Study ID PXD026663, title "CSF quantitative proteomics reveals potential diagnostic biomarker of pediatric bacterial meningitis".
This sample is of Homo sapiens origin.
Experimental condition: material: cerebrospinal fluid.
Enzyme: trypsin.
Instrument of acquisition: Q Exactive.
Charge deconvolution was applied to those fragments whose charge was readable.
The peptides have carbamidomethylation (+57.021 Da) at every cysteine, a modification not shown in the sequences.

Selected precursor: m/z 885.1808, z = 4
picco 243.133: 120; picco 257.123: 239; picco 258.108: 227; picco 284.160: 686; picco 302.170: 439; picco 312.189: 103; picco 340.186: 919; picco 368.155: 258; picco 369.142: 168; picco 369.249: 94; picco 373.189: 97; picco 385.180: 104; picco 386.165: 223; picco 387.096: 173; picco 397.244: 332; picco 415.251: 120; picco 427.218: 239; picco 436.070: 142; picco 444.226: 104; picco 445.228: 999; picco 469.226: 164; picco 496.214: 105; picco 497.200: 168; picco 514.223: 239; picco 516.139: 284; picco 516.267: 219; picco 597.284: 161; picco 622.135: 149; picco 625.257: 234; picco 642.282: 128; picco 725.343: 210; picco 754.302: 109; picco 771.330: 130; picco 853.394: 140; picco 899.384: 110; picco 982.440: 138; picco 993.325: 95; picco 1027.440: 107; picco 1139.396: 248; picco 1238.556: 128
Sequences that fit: {"TLSLPELEQQQEQQQEQQQEQVQMLAPLES": "possible"}
Observed mass: 3536.694 Da
Peak labels:
284.160: b3-18
302.170: b3
340.186: internal-LPE
368.155: internal-EQQ-18
373.189: internal-QML
385.180: internal-QQQ
386.165: internal-EQQ
397.244: b4-18
415.251: b4
427.218: y4-18
444.226: internal-QMLA
445.228: y4
469.226: internal-PELE
514.223: internal-EQQQ
516.267: y5
597.284: internal-PELEQ
725.343: internal-PELEQQ